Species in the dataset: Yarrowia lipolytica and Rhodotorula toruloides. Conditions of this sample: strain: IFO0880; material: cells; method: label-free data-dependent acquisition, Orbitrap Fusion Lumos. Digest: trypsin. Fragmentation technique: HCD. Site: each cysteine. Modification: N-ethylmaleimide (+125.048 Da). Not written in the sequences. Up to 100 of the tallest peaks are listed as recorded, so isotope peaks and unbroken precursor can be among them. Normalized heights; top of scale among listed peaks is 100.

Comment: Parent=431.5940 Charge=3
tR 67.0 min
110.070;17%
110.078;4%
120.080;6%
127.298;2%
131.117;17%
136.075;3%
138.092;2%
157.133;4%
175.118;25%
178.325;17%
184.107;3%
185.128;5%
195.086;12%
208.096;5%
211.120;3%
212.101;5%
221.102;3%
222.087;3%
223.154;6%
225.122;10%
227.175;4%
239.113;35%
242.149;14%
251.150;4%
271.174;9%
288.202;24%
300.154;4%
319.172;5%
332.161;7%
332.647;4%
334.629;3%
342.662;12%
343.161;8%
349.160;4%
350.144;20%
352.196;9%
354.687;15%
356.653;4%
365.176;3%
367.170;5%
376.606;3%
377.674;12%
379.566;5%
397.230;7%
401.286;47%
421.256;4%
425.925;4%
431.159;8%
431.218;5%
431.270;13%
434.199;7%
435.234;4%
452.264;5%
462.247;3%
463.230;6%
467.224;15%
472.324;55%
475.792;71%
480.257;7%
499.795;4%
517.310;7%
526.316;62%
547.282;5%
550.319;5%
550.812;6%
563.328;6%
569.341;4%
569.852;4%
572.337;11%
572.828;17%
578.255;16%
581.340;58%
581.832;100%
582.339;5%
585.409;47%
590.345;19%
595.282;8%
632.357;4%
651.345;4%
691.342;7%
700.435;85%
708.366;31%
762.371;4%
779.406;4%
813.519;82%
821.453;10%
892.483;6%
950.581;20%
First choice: LQTHLDLALLR, 0.99
PTMs: none | Calculated mass: 1291.7612 Da | Share of listed intensity explained: 75% | Bonds covered: 10 of 10 | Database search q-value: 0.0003 | Order not fixed by the main ion series: none
Annotated peaks: 175.118 = y1 | 288.202 = y2 | 401.286 = y3 | 472.324 = y4 | 585.409 = y5 | 700.435 = y6 | 813.519 = y7 | 950.581 = y8 | 475.792 = y8++ | 526.316 = y9++ | 590.345 = y10++ | 242.149 = b2 | 480.257 = b4 | 708.366 = b6 | 354.687 = b6++ | 821.453 = b7 | 892.483 = b8 | 271.174 = y2-NH3 | 517.310 = y9-H2O++ | 581.340 = y10-H2O++ | 581.832 = y10-NH3++ | 225.122 = b2-NH3 | 462.247 = b4-H2O | 463.230 = b4-NH3 | 691.342 = b6-NH3 | 452.264 = a4 | 157.133 = int(LA-CO) | 185.128 = int(LA) | 211.120 = int(TH-CO) | 221.102 = int(TH-H2O) | 223.154 = int(HL-CO) | 227.175 = int(LL) | 239.113 = int(TH) | 251.150 = int(HL) | 300.154 = int(DLA) | 349.160 = int(QTH-H2O) | 352.196 = int(THL) | 367.170 = int(QTH) | 467.224 = int(THLD) | 110.070 = imm. H | 582.339 = y10-NH3++ M+1